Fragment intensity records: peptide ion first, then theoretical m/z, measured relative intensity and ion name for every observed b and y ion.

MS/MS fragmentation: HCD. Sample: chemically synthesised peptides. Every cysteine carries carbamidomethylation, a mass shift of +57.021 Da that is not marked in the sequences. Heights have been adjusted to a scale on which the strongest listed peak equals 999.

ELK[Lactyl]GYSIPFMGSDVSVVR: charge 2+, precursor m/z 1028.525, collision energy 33
175.12	149	y1
243.13	43	b2
443.25	122	b3
460.29	31	y4
500.27	18	b4
559.36	111	y5
663.33	17	b5
761.42	22	y7
818.44	85	y8
949.48	76	y9
1096.55	26	y10
1193.60	999	y11
1306.68	88	y12
1393.71	178	y13
1556.78	50	y14
1613.80	120	y15

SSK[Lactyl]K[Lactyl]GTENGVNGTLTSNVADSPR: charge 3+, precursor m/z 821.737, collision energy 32
175.07	27	b2
175.12	178	y1
272.17	277	y2
288.16	62	b4++
322.67	11	y6++
359.20	899	y3
375.19	395	b3
473.73	12	y9++
474.23	244	y4
488.73	39	b8++
517.24	162	b9++
545.27	542	y5
566.78	15	b10++
575.30	379	b4
623.80	7	b11++
632.32	39	b5
644.34	381	y6
652.31	9	b12++
666.33	29	y13++
715.87	4	y14++
758.38	519	y7
759.38	139	b14++
809.90	23	b15++
845.41	861	y8
862.42	47	b7
946.46	999	y9
976.46	38	b8
1033.48	194	b9
1045.01	23	y20++
1059.54	430	y10
1132.55	138	b10
1160.59	161	y11
1217.61	244	y12
1246.59	36	b11
1303.61	19	b12
1331.66	213	y13
1487.74	5	y15
1601.79	22	y16

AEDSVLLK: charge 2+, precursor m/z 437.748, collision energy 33
147.11	501	y1
201.09	547	b2
260.20	655	y2
316.11	68	b3
373.28	497	y3
403.15	18	b4
472.35	106	y4
559.38	275	y5
674.41	999	y6
803.45	261	y7

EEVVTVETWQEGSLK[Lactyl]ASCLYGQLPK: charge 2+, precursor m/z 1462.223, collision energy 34
147.11	304	y1
244.17	999	y2
259.09	708	b2
358.16	806	b3
457.23	421	b4
542.33	545	y5
558.28	504	b5
705.39	317	y6
1136.58	333	y10
1593.83	269	y14

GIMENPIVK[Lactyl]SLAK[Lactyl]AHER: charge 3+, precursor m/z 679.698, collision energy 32
171.11	612	b2
175.12	696	y1
302.15	202	b3
392.21	493	y6++
431.20	15	b4
512.26	595	y4
545.24	41	b5
571.30	122	b10++
641.86	484	y10++
712.37	411	y5
746.93	982	y12++
755.38	42	b7
763.42	156	b13++
783.41	480	y6
803.95	109	y13++
867.47	242	b15++
868.47	39	y14++
896.49	72	y7
933.99	183	y15++
983.53	999	y8
1183.64	491	y9
1282.71	164	y10
1492.85	67	y12

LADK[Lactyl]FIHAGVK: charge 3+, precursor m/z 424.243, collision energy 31
147.11	814	y1
152.10	28	y3++
185.13	384	b2
246.18	46	y2
256.15	165	y5++
300.16	216	b3
303.20	95	y3
374.24	255	y4
386.23	183	y7++
511.30	329	y5
513.27	17	b9++
543.80	373	y9++
579.32	999	y10++
624.38	95	y6
771.45	462	y7
971.57	41	y8
1025.54	23	b9

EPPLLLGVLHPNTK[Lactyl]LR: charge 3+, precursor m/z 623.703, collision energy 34
175.12	117	y1
227.10	26	b2
288.20	24	y2
400.73	68	y6++
469.26	124	y7++
525.81	45	y8++
575.34	23	y9++
589.37	33	y4
603.85	227	y10++
660.39	323	y11++
703.41	56	y5
716.94	218	y12++
773.48	76	y13++
800.46	999	y6
822.00	193	y14++
937.52	291	y7
1050.61	165	y8
1149.67	30	y9
1206.70	145	y10
1319.78	52	y11
1432.86	16	y12

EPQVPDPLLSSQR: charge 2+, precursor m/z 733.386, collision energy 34
175.12	49	y1
227.10	10	b2
303.18	7	y2
355.16	79	b3
390.21	27	y3
400.73	44	y7++
454.23	44	b4
477.24	68	y4
506.77	20	y9++
556.31	8	y10++
590.33	44	y5
668.86	3	y12++
703.41	23	y6
800.46	852	y7
915.49	39	y8
1012.54	999	y9
1111.61	61	y10
1239.67	27	y11

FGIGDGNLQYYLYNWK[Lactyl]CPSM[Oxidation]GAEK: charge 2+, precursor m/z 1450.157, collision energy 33
147.11	205	y1
404.21	308	y4
490.23	166	b5
551.25	220	y5
638.28	147	y6
735.33	999	y7
774.38	149	b8

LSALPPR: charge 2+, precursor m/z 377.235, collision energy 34
175.12	999	y1
201.12	71	b2
272.16	243	b3
272.17	224	y2
277.18	43	y5++
369.22	937	y3
385.24	208	b4
482.31	924	y4
553.35	936	y5

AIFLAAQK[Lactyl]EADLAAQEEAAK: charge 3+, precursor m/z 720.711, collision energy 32
145.10	41	y3++
147.11	326	y1
185.13	782	b2
218.15	62	y2
289.19	235	y3
332.20	645	b3
338.17	91	y6++
373.69	115	y7++
409.21	81	y8++
418.23	147	y4
445.28	183	b4
465.75	36	y9++
516.32	208	b5
522.79	24	b9++
547.27	315	y5
587.36	93	b6
615.82	10	b11++
675.33	414	y6
707.88	24	b13++
715.41	109	b7
746.37	674	y7
787.39	41	y14++
817.41	999	y8
915.53	204	b8
930.49	186	y9
936.47	80	b17++
1044.57	10	b9
1045.52	154	y10
1115.61	18	b10
1116.55	218	y11
1230.64	36	b11
1245.60	275	y12
1445.71	40	y13
1644.81	19	y15